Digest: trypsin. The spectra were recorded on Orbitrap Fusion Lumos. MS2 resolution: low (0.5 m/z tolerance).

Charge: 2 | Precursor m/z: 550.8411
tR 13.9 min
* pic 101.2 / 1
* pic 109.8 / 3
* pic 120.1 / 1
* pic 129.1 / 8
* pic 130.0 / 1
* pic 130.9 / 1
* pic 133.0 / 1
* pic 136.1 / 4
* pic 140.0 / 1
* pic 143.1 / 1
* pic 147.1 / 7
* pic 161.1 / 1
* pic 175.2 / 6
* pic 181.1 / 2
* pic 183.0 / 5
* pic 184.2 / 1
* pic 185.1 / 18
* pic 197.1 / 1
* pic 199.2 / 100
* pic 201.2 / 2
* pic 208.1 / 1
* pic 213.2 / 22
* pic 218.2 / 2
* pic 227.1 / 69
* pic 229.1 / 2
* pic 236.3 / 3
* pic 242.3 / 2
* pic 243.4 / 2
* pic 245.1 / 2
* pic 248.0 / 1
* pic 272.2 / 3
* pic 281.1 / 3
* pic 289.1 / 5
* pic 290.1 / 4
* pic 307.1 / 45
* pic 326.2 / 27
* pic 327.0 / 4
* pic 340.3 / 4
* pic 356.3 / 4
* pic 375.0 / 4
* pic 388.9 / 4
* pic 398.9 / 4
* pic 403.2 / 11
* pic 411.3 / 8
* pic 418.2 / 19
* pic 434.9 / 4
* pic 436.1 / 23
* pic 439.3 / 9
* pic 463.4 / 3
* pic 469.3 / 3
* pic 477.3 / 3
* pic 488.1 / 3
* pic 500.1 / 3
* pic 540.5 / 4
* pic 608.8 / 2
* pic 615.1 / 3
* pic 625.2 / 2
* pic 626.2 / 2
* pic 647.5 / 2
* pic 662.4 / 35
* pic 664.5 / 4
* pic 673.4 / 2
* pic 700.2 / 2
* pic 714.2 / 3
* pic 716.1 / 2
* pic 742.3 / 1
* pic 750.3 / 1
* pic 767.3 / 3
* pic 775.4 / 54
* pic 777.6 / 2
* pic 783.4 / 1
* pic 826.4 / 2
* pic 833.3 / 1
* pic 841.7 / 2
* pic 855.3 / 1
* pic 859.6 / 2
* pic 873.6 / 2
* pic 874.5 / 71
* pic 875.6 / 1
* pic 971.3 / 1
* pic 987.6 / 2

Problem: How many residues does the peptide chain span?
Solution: Residues: 9.

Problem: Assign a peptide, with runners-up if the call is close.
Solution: LIVLLLEC[Carbamidomethyl]K
Confidence: very high
Also possible: none

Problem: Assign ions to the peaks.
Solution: 129.1 y1-H2O; 147.1 y1; 199.2 a2; 227.1 b2; 289.1 y2-H2O; 307.1 y2; 326.2 b3; 411.3 a4; 418.2 y3-H2O; 436.1 y3; 439.3 b4; 647.5 b6-H2O; 662.4 y5; 775.4 y6; 874.5 y7; 875.6 y7 isotope

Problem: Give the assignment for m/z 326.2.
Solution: You are looking at b3 at m/z 326.2, which corresponds to the first 3 residues (LIV), charge 1+.